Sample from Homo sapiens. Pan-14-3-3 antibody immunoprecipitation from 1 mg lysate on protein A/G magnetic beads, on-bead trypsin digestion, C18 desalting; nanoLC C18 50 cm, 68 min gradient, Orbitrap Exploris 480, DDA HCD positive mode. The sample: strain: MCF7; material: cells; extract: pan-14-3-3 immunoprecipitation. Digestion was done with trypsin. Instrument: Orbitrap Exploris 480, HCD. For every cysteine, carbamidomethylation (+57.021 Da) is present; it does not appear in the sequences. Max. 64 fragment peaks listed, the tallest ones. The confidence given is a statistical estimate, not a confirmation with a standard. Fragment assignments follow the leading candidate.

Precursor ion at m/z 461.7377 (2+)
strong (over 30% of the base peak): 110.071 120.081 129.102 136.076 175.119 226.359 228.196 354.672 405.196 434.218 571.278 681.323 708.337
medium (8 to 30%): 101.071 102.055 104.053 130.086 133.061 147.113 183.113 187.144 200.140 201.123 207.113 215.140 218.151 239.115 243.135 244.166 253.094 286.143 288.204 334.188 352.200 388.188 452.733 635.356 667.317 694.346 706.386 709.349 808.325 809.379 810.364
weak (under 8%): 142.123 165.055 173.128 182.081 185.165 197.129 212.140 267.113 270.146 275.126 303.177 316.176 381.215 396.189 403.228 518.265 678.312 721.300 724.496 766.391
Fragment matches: 175.119 y1 +R | 303.177 y2 +Q | 434.218 y3 +M | 571.278 y4 +H | 286.143 y4^2+ | 708.337 y5 +H | 354.672 y5^2+ | 809.379 y6 +T | 405.196 y6^2+ | 215.140 b2 +IT | 352.200 b3 +H | 396.189 y6-18^2+ | 197.129 b2-18 | 334.188 b3-18 | 187.144 a2 | 452.733 prec-18^2+ | 239.115 int. TH | 275.126 int. HH | 101.071 Q immonium | 104.053 M immonium | 110.071 H immonium
Sequence: ITHHMQR, very high, 99%
Formula: C38H63N15O10S
Error: +0.6 ppm
Matched intensity: 49%
Cleavages seen: 6 of 6
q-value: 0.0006
Source protein: Actin-related protein 3 (ACTR3, P61158)
Location: 368-374
Protein's organism: Homo sapiens
Precursor neutral mass: 921.461 Da